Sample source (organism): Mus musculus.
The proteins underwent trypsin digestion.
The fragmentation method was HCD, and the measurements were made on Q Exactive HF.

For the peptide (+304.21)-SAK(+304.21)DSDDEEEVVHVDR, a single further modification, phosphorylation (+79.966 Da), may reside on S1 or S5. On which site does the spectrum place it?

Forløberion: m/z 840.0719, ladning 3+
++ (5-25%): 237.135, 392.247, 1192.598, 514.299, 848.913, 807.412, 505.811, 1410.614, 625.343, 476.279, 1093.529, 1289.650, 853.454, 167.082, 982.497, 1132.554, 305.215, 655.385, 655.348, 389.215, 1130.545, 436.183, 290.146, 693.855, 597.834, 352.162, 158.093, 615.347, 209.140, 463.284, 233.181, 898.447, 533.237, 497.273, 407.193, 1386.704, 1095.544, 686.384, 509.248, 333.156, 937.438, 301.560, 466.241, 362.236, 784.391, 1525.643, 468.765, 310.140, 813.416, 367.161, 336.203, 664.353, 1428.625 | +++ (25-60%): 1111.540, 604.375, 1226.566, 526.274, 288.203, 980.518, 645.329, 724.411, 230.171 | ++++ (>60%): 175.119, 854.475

It is on S5, making the peptide (+304.21)-SAK(+304.21)DS(+79.97)DDEEEVVHVDR. A modification at S5 accounts for b1 at 392.247, b2 at 463.284 and b4(2+) at 505.811, whereas one at S1 does not.

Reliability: confident
Interpreted peaks: {"y1-NH3": 158.093, "y1": 175.119, "int(VH-CO)": 209.140, "int(VH)": 237.135, "y2": 290.146, "whole tag": 305.215, "int(VVH)": 336.203, "int(HVD)": 352.162, "y3": 389.215, "b1": 392.247, "b2": 463.284, "b4(2+)": 505.811, "y4-NH3": 509.248, "y4": 526.274, "b6-H3PO4(2+)": 597.834, "y5": 625.343, "b7-H3PO4(2+)": 655.348, "y6": 724.411, "b9-H3PO4(2+)": 784.391, "precursor-H3PO4(3+)": 807.412, "b10-H3PO4(2+)": 848.913, "y7": 853.454, "b11-H3PO4(2+)": 898.447, "y8": 982.497, "y9-H2O": 1093.529, "y9": 1111.540, "y10": 1226.566, "y12-H3PO4": 1410.614, "y13-H3PO4": 1525.643}